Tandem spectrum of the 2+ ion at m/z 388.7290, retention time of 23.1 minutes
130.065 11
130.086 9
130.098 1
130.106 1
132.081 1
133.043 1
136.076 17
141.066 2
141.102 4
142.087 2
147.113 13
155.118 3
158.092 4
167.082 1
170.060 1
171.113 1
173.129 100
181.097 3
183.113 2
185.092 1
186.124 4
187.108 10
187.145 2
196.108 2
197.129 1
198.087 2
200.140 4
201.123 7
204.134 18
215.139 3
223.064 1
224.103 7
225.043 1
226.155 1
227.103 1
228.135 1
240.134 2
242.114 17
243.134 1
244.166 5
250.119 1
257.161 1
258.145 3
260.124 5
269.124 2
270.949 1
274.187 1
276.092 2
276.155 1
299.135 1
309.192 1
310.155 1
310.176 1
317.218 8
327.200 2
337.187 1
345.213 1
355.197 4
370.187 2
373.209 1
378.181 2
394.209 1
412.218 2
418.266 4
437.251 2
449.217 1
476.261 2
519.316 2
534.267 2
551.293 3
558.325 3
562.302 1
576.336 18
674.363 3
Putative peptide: SLGTTLGK (99%)
Matched intensity: 66%
Cleavages seen: 7 of 7
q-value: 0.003
Protein: Apolipoprotein A-I (APOA1, A0A9L0RR06)
Location: 75-82
Residues the ladder does not order: none
Matched peaks: 173.129 -> a2; 576.336 -> y6; 204.134 -> y2; 242.114 -> internal GTT-H2O; 147.113 -> y1; 187.108 -> y2-NH3; 130.086 -> y1-NH3; 317.218 -> y3; 201.123 -> b2; 260.124 -> internal GTT; 418.266 -> y4; 186.124 -> y2-H2O; 558.325 -> y6-H2O; 215.139 -> internal TL; 258.145 -> b3; 183.113 -> b2-H2O; 187.145 -> internal TL-CO; 519.316 -> y5; 240.134 -> b3-H2O; 171.113 -> internal LG; 345.213 -> y7^2; 197.129 -> internal TL-H2O; 373.209 -> internal LGTT

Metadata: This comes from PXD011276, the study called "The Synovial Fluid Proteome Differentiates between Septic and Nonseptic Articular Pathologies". Sample from Equus caballus. Conditions of this sample: material: synovial fluid; health: osteochondrosis; extract: ProteoMiner low-abundance protein enrichment, on-bead tryptic digest. Enzyme: trypsin. The data come from Q Exactive.